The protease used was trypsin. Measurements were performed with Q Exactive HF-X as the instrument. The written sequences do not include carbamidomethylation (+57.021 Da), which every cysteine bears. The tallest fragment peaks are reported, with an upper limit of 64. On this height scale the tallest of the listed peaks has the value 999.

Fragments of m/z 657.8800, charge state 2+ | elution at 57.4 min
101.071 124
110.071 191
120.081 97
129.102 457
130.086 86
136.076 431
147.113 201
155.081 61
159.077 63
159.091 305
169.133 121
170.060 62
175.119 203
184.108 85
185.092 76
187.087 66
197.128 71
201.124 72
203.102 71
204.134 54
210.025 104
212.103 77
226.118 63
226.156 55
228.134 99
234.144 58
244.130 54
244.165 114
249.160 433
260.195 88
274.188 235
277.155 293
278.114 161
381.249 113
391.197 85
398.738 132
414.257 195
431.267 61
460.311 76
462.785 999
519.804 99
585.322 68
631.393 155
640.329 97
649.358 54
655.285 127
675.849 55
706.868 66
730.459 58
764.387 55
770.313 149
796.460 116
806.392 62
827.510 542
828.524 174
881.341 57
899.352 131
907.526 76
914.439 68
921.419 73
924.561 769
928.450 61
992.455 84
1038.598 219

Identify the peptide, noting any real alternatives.
IYNPPVTLNRK
Conf.: 99%

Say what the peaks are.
{"y1 +K": 147.11, "y5": 631.39, "y6 +V": 730.46, "y7 +P": 827.51, "y7++": 414.26, "y8 +P": 924.56, "y8++": 462.79, "y9 +N": 1038.60, "y9++": 519.80, "b2 +IY": 277.16, "b3 +N": 391.20, "y1-H2O": 129.10, "y1-NH3": 130.09, "y8-NH3": 907.53, "a2": 249.16, "parent-NH3++": 649.36, "internal PV-CO": 169.13, "internal NP-CO": 184.11, "internal PV": 197.13, "internal VT": 201.12, "internal NP": 212.10, "internal LN": 228.13, "internal YN": 278.11, "immonium Y": 136.08}